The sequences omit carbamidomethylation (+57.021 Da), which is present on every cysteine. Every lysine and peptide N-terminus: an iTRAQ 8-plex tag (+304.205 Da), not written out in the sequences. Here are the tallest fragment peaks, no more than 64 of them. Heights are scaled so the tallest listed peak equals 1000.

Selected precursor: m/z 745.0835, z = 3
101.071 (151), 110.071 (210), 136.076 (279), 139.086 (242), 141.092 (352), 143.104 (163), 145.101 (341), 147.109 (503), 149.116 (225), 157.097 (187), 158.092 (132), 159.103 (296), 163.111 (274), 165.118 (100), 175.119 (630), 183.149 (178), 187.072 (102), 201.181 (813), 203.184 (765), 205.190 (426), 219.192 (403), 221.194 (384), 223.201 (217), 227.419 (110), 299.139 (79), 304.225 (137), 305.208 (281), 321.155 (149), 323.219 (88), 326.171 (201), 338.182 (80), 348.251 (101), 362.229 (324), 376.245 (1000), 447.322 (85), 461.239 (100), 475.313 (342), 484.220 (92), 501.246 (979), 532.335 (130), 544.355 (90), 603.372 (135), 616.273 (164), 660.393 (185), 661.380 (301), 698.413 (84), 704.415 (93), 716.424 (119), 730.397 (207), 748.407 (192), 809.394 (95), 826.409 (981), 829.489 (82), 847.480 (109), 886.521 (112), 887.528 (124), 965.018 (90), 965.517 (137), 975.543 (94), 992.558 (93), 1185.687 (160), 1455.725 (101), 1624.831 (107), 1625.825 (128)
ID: AVGESVQKPLDYYR (confident, 99%)
Formula: C87[13C]14H161N25[15N]2O29
Precursor error: -3.5 ppm
Bond coverage: 12 of 13
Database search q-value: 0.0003
Order not fixed by the main ion series: P9-L10
Peak identities: 175.119 -> y1; 338.182 -> y2; 501.246 -> y3; 616.273 -> y4; 826.409 -> y6; 376.245 -> b1; 475.313 -> b2; 532.335 -> b3; 661.380 -> b4; 748.407 -> b5; 847.480 -> b6; 975.543 -> b7; 704.415 -> b8++; 158.092 -> y1-NH3; 321.155 -> y2-NH3; 484.220 -> y3-NH3; 809.394 -> y6-NH3; 730.397 -> b5-H2O; 348.251 -> a1; 447.322 -> a2; 326.171 -> PLD internal; 101.071 -> Q immonium; 136.076 -> Y immonium

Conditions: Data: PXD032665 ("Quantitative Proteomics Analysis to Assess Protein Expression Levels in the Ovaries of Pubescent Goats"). The sample is from Capra hircus. Conditions of this sample: strain: Anhui white goat; material: ovary; itraq mix: prepubertal and pubertal ovaries. Proteolysis: trypsin. Instrument: Q Exactive HF.